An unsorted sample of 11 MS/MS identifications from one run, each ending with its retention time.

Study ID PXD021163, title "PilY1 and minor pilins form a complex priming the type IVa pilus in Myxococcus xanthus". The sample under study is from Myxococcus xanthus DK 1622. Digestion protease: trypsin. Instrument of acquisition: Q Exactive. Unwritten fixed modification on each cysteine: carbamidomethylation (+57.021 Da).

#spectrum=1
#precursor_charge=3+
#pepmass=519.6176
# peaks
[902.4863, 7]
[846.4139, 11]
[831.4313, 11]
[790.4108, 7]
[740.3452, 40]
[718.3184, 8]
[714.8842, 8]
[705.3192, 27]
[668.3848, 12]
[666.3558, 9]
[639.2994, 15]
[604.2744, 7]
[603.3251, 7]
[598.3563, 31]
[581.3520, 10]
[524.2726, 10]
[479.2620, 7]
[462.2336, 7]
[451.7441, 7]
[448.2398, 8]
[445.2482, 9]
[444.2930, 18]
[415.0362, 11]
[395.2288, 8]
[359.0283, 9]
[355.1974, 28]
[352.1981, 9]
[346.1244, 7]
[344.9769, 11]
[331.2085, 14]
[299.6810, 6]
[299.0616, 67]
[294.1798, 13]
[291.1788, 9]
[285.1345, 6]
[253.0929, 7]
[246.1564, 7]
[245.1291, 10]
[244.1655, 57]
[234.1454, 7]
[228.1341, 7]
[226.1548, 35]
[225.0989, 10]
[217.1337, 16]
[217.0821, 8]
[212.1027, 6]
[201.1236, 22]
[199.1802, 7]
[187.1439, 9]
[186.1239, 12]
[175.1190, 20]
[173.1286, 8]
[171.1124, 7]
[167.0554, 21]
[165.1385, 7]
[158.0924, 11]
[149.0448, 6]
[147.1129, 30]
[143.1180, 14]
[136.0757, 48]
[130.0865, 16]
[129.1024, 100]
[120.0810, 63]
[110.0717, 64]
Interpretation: LTHFGVAYSHLVGR 95%
Peak labels: imm(H) = 110.07; imm(F) = 120.08; imm(Y) = 136.08; y1 = 175.12; y4 = 444.29; y3 = 331.21; y6 = 668.38; y1-NH3 = 158.09; y5 = 581.35; y5 2+ = 291.18; a2 = 187.14; b3 = 352.20; y12 3+ = 448.24; y11 2+ = 603.33; y8 = 902.49; int. GVA = 228.13; y8 2+ = 451.74
Elution time: 46.5 minutes

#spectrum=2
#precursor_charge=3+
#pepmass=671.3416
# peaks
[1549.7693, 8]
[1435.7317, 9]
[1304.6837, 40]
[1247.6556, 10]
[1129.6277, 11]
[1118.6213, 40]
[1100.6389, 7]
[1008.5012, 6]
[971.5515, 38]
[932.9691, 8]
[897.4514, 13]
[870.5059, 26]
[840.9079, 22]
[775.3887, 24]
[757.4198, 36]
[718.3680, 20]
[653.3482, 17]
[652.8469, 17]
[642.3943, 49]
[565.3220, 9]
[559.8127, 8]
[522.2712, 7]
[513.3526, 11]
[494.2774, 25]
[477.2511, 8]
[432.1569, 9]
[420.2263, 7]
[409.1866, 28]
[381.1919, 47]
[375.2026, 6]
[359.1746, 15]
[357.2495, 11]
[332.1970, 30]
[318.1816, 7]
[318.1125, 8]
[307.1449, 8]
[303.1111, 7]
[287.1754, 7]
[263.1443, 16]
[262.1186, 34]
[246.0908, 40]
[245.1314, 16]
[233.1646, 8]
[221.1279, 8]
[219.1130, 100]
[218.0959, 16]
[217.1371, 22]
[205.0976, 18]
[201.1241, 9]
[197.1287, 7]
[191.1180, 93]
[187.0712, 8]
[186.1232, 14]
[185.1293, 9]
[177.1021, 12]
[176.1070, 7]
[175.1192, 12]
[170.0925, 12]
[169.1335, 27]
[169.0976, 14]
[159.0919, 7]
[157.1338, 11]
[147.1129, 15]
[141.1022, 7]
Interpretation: FALMNMGEFTLDERPLK 90%
Peak labels: b2 = 219.11; a2 = 191.12; y5 = 642.39; int. MN = 246.09; y11 = 1304.68; y9 = 1118.62; y8 = 971.55; y6 = 757.42; b3 = 332.20; y7 = 870.51; y13 2+ = 775.39; y14 2+ = 840.91; int. LM-CO = 217.14; y12 2+ = 718.37; y11 2+ iso1 = 653.35; y11 2+ = 652.85; int. LM = 245.13; int. MN-CO = 218.10; y1 = 147.11; int. LMN = 359.17; y15 2+ = 897.45; int. AL-CO = 157.13; y4 = 513.35; y3 = 357.25; y10 = 1247.66; int. AL = 185.13; int. NMGE = 432.16; y12 = 1435.73; int. MGE = 318.11; y13 = 1549.77; y9 2+ = 559.81; int. GE = 187.07; y16 2+ = 932.97; int. NMG = 303.11
Elution time: 90.0 minutes

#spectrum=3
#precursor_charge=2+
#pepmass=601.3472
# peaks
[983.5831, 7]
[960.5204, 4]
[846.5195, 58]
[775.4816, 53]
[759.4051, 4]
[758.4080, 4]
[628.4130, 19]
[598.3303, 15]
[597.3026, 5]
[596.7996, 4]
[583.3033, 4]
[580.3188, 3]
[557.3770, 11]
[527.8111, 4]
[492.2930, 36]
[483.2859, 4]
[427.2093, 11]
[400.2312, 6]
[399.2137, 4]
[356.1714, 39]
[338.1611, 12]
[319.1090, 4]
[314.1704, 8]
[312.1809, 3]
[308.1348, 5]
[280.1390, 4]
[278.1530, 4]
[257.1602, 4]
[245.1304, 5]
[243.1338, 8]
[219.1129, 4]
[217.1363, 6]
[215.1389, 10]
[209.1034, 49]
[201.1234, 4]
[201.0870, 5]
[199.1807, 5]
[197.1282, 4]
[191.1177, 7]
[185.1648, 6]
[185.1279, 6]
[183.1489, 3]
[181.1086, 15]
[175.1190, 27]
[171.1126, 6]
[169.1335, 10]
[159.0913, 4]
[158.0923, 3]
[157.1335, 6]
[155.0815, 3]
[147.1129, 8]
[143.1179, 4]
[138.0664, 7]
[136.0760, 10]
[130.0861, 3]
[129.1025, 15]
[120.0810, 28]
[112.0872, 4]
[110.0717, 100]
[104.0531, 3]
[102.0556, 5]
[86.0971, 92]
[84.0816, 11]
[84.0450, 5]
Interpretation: FAHAFAGLLVR 99%
Peak labels: imm(H) = 110.07; imm(L/I) = 86.10; y8 = 846.52; y7 = 775.48; int. AH = 209.10; b3 = 356.17; y9 2+ = 492.29; imm(F) = 120.08; y1 = 175.12; y6 = 628.41; int. AH-CO = 181.11; b3-H2O = 338.16; y5 = 557.38; b4 = 427.21; a2 = 191.12; y9 = 983.58; int. GL = 171.11; b2 = 219.11; int. GL-CO = 143.12; y10 2+ = 527.81; y2-NH3 = 257.16; int. AHA = 280.14; a4 = 399.21; imm(R-NH3) = 112.09; y1-NH3 = 158.09
Elution time: 62.6 minutes

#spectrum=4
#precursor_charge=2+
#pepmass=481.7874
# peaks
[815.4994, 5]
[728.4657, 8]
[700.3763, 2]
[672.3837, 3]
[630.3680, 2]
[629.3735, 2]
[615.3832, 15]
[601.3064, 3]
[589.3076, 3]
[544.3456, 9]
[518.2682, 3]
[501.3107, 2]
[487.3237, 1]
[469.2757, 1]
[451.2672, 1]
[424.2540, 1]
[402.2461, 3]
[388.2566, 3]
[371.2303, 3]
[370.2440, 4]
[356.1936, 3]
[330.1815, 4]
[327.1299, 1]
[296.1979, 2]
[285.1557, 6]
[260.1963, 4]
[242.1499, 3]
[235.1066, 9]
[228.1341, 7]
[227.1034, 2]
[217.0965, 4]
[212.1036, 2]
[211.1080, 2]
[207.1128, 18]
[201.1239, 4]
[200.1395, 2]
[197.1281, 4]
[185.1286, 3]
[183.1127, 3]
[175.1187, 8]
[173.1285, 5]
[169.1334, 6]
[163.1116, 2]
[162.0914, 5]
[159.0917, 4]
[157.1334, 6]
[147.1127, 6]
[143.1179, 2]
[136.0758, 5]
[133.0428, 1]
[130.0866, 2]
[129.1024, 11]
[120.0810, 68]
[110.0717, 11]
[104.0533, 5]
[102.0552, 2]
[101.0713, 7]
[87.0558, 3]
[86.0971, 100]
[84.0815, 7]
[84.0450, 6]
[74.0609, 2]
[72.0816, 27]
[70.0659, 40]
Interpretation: FSLAGVQLK 99%
Peak labels: imm(L/I) = 86.10; imm(F) = 120.08; imm(V) = 72.08; a2 = 207.11; y6 = 615.38; y1-H2O = 129.10; b2 = 235.11; y5 = 544.35; y7 = 728.47; imm(K-NH3) = 84.08; int. VQ = 228.13; imm(Q) = 101.07; y1 = 147.11; int. LA-CO = 157.13; imm(Q-NH3) = 84.05; int. GVQ = 285.16; int. SL-CO = 173.13; y8 = 815.50; b2-H2O = 217.10; b3-H2O = 330.18; y2 = 260.20; y3-H2O = 370.24; int. SL = 201.12; int. LA = 185.13; int. SL-H2O = 183.11; y3 = 388.26; int. AGVQ = 356.19; int. QL = 242.15; y3-NH3 = 371.23; y1-NH3 = 130.09; int. VQ-CO = 200.14; y4 = 487.32
Elution time: 65.6 minutes

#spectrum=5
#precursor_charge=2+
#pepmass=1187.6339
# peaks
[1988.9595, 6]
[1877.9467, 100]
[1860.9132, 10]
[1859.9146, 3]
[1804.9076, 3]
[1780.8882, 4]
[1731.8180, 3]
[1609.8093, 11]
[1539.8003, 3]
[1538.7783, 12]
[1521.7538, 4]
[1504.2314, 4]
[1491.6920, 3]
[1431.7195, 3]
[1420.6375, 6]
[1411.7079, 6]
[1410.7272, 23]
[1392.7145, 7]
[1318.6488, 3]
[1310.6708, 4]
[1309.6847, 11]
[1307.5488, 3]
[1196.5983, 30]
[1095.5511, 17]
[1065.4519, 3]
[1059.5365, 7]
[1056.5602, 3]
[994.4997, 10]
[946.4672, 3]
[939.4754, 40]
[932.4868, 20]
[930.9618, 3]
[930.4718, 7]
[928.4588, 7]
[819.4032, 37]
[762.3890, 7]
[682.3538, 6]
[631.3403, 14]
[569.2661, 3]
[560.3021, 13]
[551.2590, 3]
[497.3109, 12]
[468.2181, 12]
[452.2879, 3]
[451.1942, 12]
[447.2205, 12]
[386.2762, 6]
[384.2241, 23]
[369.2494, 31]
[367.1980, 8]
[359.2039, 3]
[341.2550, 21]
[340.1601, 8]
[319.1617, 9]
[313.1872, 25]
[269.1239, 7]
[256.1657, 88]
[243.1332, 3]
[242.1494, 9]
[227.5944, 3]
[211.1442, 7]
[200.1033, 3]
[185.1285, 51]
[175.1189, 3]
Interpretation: ALALQPGNAQTLTYLGMALQGDK 90%
Peak labels: y18 = 1877.95; b3 = 256.17; b2 = 185.13; y18 2+ = 939.48; y8 = 819.40; b4 = 369.25; y11 = 1196.60; int. ALQ = 313.19; y13 = 1410.73; a4 = 341.26; y9 = 932.49; y10 = 1095.55; y6 = 631.34; y5 = 560.30; y14 = 1538.78; b5 = 497.31; int. PGNAQ = 468.22; y4 = 447.22; y12 = 1309.68; y18-NH3 = 1860.91; y19-H2O 2+ = 994.50; int. LQ = 242.15; y3 = 319.16; int. PGNA = 340.16; y13-H2O = 1392.71; y7 = 762.39; y18-H2O 2+ = 930.47; int. PGN = 269.12; y19-NH3 = 1988.96; y17 = 1780.89; y14-NH3 = 1521.75; y18-NH3 2+ = 930.96; int. AQ = 200.10; int. PGNAQT = 569.27
Elution time: 101.0 minutes

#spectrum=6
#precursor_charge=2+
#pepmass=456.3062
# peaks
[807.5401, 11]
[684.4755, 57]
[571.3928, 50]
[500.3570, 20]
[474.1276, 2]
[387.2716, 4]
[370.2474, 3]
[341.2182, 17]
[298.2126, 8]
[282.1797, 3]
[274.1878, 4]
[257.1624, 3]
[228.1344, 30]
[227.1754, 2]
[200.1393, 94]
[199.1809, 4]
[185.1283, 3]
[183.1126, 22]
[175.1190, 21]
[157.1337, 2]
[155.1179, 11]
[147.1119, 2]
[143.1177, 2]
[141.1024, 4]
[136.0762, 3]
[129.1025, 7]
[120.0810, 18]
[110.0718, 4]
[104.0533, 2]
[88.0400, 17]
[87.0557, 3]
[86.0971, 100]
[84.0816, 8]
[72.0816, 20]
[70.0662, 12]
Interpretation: NLLAILVR 99%
Peak labels: imm(L/I) = 86.10; a2 = 200.14; y6 = 684.48; y5 = 571.39; b2 = 228.13; y1 = 175.12; y4 = 500.36; imm(V) = 72.08; b3 = 341.22; int. LLA = 298.21; y2 = 274.19; int. LL-CO = 199.18; y3 = 387.27; y2-NH3 = 257.16; a1 = 87.06; y3-NH3 = 370.25; int. LA = 185.13; int. LL = 227.18; int. LA-CO = 157.13
Elution time: 87.5 minutes

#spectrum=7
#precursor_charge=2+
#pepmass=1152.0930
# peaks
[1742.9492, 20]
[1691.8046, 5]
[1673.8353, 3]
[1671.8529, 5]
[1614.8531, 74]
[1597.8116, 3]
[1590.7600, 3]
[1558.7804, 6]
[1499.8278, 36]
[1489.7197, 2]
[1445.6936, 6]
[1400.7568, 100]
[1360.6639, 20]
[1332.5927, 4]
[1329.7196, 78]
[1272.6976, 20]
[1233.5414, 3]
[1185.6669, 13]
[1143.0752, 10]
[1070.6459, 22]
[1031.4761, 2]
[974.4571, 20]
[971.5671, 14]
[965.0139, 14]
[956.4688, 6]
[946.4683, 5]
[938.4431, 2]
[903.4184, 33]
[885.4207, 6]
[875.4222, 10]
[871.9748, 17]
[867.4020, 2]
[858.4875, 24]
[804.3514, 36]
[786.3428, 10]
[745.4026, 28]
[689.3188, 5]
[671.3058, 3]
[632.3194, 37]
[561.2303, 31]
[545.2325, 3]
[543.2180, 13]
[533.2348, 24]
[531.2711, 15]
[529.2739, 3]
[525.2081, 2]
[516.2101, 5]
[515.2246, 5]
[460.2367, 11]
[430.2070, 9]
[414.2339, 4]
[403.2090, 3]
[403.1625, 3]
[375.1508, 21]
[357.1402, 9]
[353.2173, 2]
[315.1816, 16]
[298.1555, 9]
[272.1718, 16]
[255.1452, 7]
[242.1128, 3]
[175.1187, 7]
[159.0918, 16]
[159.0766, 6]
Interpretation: GTTDWKDVAGSDVIIITAGMPR 99%
Peak labels: y14 = 1400.76; y13 = 1329.72; y16 = 1614.85; y6 = 632.32; y15 = 1499.83; b7 = 804.35; b8 = 903.42; b5 = 561.23; y7 = 745.40; y8 = 858.49; a5 = 533.23; y10 = 1070.65; b4 = 375.15; b9 = 974.46; y17 = 1742.95; y12 = 1272.70; y17 2+ = 871.97; imm(W) = 159.09; int. WK = 315.18; y2 = 272.17; y5 = 531.27; y18 2+ = 965.01; y9 = 971.57; b5-H2O = 543.22; y11 = 1185.67; y4 = 460.24; a8 = 875.42; precursor-H2O 2+ = 1143.08; b7-H2O = 786.34; int. DWK = 430.21; b4-H2O = 357.14; y1 = 175.12; y2-NH3 = 255.15; b2 = 159.08; b14 = 1445.69; b15 = 1558.78; b16 = 1671.85; a9 = 946.47; b6 = 689.32; int. KDVA = 414.23; y3 = 403.21; int. WKDV = 529.27; b12 = 1233.54; y16-NH3 = 1597.81; b3-H2O = 242.11; int. TDW = 403.16; int. DWKD = 545.23; b10 = 1031.48
Elution time: 86.9 minutes

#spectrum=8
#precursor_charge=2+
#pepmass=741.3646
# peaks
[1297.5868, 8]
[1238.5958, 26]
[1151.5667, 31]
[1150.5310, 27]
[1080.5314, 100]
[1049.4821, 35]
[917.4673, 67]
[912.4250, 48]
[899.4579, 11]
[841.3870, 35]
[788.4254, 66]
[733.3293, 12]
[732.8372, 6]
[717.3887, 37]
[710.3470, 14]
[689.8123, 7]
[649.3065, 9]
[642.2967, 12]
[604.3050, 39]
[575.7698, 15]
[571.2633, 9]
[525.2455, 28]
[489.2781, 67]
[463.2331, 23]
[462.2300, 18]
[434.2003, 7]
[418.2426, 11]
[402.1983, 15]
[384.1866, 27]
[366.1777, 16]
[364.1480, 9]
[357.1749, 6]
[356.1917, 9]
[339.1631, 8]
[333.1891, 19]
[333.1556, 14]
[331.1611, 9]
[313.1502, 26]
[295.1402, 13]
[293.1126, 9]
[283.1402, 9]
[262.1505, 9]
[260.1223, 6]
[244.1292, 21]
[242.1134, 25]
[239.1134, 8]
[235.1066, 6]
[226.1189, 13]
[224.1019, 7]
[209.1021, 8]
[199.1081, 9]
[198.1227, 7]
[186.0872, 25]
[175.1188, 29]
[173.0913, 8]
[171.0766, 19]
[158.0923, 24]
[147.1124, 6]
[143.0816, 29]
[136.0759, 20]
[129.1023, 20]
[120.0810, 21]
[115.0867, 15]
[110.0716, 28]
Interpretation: AATSAYEALDGVASR 99%
Peak labels: y10 = 1080.53; y9 = 917.47; y5 = 489.28; y8 = 788.43; y6 = 604.31; y7 = 717.39; y11 = 1151.57; b2 = 143.08; y1 = 175.12; b5-H2O = 384.19; y12 = 1238.60; b4-H2O = 313.15; int. ATS-H2O = 242.11; y1-NH3 = 158.09; b3 = 244.13; imm(Y) = 136.08; y3 = 333.19; b5 = 402.20; a2 = 115.09; b3-H2O = 226.12; y9-H2O = 899.46; int. YE = 293.11; y2 = 262.15; b4 = 331.16; int. AYE = 364.15; int. AT = 173.09; int. ATS = 260.12; int. AY = 235.11; int. ALDG = 357.17
Apparently also in the isolation window: NAFTHAMYEAATR, charge 2, m/z 741.84; its peaks: b2 = 186.09; b3 = 333.16; y4 = 418.24; b4 = 434.20; b5 = 571.26; b6 = 642.30; y6 = 710.35; y7 = 841.39; y8 = 912.43; y9 = 1049.48; y10 = 1150.53
Elution time: 48.3 minutes

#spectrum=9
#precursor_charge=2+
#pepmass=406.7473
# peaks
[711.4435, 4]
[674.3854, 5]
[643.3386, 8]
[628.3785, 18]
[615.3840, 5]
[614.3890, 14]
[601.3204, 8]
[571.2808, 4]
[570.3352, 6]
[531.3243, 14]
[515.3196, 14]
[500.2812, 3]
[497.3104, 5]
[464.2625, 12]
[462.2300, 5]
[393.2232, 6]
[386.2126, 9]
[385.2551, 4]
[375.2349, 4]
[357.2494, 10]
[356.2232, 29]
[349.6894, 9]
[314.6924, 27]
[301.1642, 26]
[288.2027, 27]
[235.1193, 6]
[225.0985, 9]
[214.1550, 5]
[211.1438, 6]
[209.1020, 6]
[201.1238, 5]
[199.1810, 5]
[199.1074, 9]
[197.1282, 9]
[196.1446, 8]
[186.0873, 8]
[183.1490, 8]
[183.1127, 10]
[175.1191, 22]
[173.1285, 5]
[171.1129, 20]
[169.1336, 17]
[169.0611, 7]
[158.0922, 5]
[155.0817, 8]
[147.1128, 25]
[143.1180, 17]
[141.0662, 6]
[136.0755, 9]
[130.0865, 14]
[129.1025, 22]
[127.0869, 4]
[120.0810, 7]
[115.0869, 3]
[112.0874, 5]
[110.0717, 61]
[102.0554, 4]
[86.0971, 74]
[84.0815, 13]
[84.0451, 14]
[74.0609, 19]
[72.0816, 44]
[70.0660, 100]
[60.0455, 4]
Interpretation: TPVGTPIK 99%
Peak labels: imm(P) = 70.07; imm(L/I) = 86.10; imm(V) = 72.08; y7 2+ = 356.22; y1 = 147.11; y1-H2O = 129.10; a2 = 171.11; a1 = 74.06; int. PV-CO = 169.13; y5 = 515.32; y1-NH3 = 130.09; y6 = 614.39; imm(K-NH3) = 84.08; y3 = 357.25; b2 = 199.11; int. PV = 197.13; int. PI-CO = 183.15; int. PI = 211.14; y5-H2O = 497.31; y7 = 711.44
Elution time: 20.4 minutes

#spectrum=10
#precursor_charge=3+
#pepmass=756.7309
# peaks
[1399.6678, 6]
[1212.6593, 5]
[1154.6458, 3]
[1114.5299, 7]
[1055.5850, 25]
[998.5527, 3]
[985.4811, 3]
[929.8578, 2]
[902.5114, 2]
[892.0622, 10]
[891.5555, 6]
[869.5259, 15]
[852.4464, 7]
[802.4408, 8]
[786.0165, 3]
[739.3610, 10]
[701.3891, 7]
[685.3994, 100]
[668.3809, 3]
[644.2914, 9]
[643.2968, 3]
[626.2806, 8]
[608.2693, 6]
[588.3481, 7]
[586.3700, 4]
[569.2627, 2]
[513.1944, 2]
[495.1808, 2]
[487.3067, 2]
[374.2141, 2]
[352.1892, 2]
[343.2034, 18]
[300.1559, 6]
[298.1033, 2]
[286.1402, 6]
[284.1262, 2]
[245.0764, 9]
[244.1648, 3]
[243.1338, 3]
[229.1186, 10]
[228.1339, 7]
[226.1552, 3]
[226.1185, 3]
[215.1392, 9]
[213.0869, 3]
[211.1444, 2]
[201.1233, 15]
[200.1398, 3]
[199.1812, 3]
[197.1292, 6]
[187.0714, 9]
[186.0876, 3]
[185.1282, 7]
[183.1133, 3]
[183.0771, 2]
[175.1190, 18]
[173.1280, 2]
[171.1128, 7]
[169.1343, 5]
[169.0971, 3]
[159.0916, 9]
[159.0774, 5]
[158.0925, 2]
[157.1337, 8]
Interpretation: EADGGTLLLDEVGELAPTLQAR 99%
Peak labels: y6 = 685.40; y10 = 1055.59; y6 2+ = 343.20; y1 = 175.12; int. LD-CO = 201.12; y8 = 869.53; int. LD = 229.12; b8-H2O = 739.36; int. AD = 187.07; b7 = 644.29; int. DE = 245.08; int. TL = 215.14; b7-H2O = 626.28; int. LA-CO = 157.13; b9-H2O = 852.45; y5 = 588.35; b11 = 1114.53; int. LA = 185.13; b14 = 1399.67; int. EVG = 286.14; int. GEL = 300.16; int. TL-H2O = 197.13; int. GT = 159.08; y9 = 998.55; y6-NH3 = 668.38; y11 = 1154.65; int. EL = 243.13; b10 = 985.48; int. AP = 169.10; b3-H2O = 298.10; y1-NH3 = 158.09; b2-H2O = 183.08; y3 = 374.21; b6-H2O = 513.19; y4 = 487.31
Elution time: 107.4 minutes

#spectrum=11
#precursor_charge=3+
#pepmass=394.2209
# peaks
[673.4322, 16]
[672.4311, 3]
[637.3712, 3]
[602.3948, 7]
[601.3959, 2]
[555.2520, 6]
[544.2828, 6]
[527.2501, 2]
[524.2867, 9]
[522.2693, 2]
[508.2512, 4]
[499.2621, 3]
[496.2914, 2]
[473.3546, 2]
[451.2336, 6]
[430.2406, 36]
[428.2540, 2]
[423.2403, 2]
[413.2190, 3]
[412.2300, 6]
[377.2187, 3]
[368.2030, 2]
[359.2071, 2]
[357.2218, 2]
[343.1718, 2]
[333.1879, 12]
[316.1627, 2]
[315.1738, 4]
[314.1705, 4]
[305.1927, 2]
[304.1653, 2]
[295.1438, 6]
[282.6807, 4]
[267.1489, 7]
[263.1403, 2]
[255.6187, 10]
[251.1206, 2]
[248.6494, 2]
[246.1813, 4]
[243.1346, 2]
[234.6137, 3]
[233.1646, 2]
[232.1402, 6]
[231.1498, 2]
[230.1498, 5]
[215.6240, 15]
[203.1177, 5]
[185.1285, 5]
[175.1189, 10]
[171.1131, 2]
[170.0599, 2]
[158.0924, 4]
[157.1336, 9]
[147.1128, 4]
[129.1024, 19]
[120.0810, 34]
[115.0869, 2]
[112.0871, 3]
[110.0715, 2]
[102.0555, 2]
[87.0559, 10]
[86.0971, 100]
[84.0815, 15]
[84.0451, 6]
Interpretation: TKFFINPTGR 99%
Peak labels: imm(L/I) = 86.10; y4 = 430.24; imm(F) = 120.08; y4 2+ = 215.62; imm(K-NH3) = 84.08; y3 = 333.19; y1 = 175.12; imm(N) = 87.06; b4 = 524.29; int. FF-CO = 267.15; int. FF = 295.14; y2 = 232.14; y4-H2O = 412.23; y5 = 544.28; b2 = 230.15; y3-H2O = 315.17; y1-NH3 = 158.09; b3 = 377.22; b5 = 637.37; imm(R-NH3) = 112.09; b3-H2O = 359.21; a4 = 496.29; int. KFF = 423.24; int. FFIN = 522.27; y3-NH3 = 316.16
Elution time: 43.1 minutes